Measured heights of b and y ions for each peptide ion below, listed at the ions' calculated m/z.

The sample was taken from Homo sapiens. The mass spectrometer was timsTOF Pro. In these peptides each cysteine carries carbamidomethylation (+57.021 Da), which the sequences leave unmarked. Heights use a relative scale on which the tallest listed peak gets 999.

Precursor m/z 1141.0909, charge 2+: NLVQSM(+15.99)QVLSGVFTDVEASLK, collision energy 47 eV
228.134:547 [b2]
260.197:864 [y2]
327.203:490 [b3]
347.229:624 [y3]
418.266:739 [y4]
455.261:701 [b4]
542.293:432 [b5]
547.309:999 [y5]
646.377:509 [y6]
689.329:663 [b6]
761.404:567 [y7]
817.387:500 [b7]
862.452:451 [y8]
916.456:547 [b8]
1009.520:682 [y9]
1029.540:932 [b9]
1108.589:442 [y10]
1116.572:211 [b10]
1165.610:836 [y11]
1173.593:672 [b11]
1252.642:403 [y12]
1272.662:230 [b12]
1365.726:836 [y13]
1464.794:279 [y14]

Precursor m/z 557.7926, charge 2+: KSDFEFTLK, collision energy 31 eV
260.197:237 [y2]
361.245:447 [y3]
478.230:833 [b4]
508.313:561 [y4]
607.272:394 [b5]
637.356:543 [y5]
754.341:315 [b6]
784.424:508 [y6]
855.388:254 [b7]
899.451:96 [y7]
968.472:184 [b8]
986.483:999 [y8]

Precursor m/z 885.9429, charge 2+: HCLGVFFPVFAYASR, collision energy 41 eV
262.151:772 [y2]
298.097:990 [b2]
333.188:799 [y3]
411.181:999 [b3]
468.202:445 [b4]
496.251:200 [y4]
567.271:654 [b5]
567.289:263 [y5]
714.339:708 [b6]
714.357:327 [y6]
861.408:254 [b7]
910.478:808 [y8]
1057.529:381 [b9]
1057.547:481 [y9]
1204.597:118 [b10]
1204.615:109 [y10]
1275.634:100 [b11]
1303.683:536 [y11]
1360.705:218 [y12]
1473.789:672 [y13]
1509.735:91 [b13]

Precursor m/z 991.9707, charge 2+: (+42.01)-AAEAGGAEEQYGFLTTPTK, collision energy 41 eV
314.135:639 [b3]
345.213:989 [y3]
385.172:371 [b4]
442.193:989 [b5]
446.261:556 [y4]
499.215:515 [b6]
547.309:649 [y5]
570.252:999 [b7]
660.393:989 [y6]
699.294:433 [b8]
807.461:113 [y7]
828.337:134 [b9]
864.483:793 [y8]
956.396:113 [b10]
1027.546:679 [y9]
1119.459:731 [b11]
1155.604:679 [y10]
1176.480:577 [b12]
1284.647:515 [y11]
1323.549:216 [b13]
1413.690:247 [y12]
1484.727:422 [y13]
1541.748:237 [y14]
1598.770:227 [y15]

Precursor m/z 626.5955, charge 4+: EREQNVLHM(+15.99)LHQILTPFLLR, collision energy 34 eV
288.203:387 [y2]
323.208:874 [y5++]
401.287:422 [y3]
415.194:377 [b3]
503.757:412 [b8++]
543.252:281 [b4]
548.355:703 [y4]
577.275:567 [b9++]
633.817:146 [b10++]
645.408:502 [y5]
657.295:999 [b5]
702.346:788 [b11++]
746.456:984 [y6]
756.363:432 [b6]
766.375:301 [b12++]
817.964:371 [y13++]
859.540:281 [y7]
869.448:211 [b7]
972.624:286 [y8]
978.510:211 [b16++]
1006.506:236 [b8]

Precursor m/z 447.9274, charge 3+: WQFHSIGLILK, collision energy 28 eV
260.197:861 [y2]
300.140:605 [b4++]
315.145:660 [b2]
373.281:376 [y3]
440.784:852 [y8++]
462.214:568 [b3]
485.251:202 [b8++]
543.386:541 [y5]
599.273:220 [b4]
656.471:999 [y6]
686.305:101 [b5]
743.503:541 [y7]
799.389:385 [b6]
856.410:238 [b7]
880.561:293 [y8]
969.494:266 [b8]

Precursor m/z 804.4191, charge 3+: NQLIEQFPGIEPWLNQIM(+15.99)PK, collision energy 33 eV
243.109:206 [b2]
244.166:180 [y2]
356.193:163 [b3]
391.201:215 [y3]
469.277:180 [b4]
504.285:134 [y4]
523.279:279 [y8++]
571.805:999 [y9++]
598.320:192 [b5]
632.344:229 [y5]
636.326:259 [y10++]
721.379:96 [y12++]
726.378:450 [b6]
746.387:235 [y6]
769.905:270 [y13++]
843.440:113 [y14++]
859.471:328 [y7]
873.446:317 [b7]
907.469:136 [y15++]
970.499:192 [b8]
971.990:200 [y16++]
1027.521:267 [b9]
1028.532:113 [y17++]
1045.550:35 [y8]
1085.074:171 [y18++]
1140.605:122 [b10]
1142.603:192 [y9]
1269.647:61 [b11]
1271.645:87 [y10]
1538.804:134 [y13]
1665.864:58 [b14]